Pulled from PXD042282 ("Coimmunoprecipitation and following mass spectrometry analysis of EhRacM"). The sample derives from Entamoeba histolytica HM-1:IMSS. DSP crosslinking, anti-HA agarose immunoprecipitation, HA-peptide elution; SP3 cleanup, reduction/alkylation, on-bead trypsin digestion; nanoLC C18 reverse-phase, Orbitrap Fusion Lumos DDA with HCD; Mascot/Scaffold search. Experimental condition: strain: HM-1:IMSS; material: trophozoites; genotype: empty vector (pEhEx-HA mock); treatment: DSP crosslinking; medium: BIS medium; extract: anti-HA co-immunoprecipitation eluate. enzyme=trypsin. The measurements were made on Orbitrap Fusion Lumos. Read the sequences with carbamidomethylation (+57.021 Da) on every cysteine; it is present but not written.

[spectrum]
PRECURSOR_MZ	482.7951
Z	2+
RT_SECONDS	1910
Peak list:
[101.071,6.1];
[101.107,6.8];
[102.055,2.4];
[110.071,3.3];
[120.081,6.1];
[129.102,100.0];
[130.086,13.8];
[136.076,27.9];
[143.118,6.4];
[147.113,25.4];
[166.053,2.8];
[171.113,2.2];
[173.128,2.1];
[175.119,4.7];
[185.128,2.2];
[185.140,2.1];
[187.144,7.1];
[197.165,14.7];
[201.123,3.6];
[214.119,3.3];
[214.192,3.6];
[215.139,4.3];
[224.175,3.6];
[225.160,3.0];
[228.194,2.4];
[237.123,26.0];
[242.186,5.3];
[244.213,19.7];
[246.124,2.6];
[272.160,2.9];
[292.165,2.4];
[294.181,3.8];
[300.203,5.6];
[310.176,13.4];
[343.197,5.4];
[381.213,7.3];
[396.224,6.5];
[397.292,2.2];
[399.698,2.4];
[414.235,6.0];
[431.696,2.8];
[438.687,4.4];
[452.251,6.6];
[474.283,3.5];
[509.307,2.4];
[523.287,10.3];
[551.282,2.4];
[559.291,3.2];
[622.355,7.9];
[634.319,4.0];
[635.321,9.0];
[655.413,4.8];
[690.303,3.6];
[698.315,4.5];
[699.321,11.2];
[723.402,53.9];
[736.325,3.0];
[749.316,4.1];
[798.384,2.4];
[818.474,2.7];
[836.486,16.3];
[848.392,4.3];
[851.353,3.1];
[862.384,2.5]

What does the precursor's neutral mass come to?
That works out to 963.576 Da: (m/z − 1.00728) × 2.

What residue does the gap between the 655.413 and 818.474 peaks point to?
Gap of 163.061 observed, consistent with residue mass 163.063 for tyrosine (Y).

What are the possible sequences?
KITVAAAYK
Posterior probability: 0.99

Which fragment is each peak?
101.107 -> a1; 129.102 -> y1-H2O; 130.086 -> y1-NH3; 136.076 -> imm. Y; 147.113 -> y1; 214.119 -> internal-AAA; 214.192 -> a2; 224.175 -> b2-H2O; 225.160 -> b2-NH3; 242.186 -> b2; 272.160 -> internal-TVA; 292.165 -> y2-H2O; 310.176 -> y2; 343.197 -> internal-TVAA; 381.213 -> y3; 452.251 -> y4; 474.283 -> prec-NH3²⁺; 523.287 -> y5; 622.355 -> y6; 655.413 -> b7; 723.402 -> y7; 818.474 -> b8; 836.486 -> y8

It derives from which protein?
Enhancer binding protein-1 (EHI_121780, C4M5C4), residues 186 to 194.

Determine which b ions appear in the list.
b2, b7 and b8.

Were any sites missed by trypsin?
Cleavage was missed after K1, for a total of 1.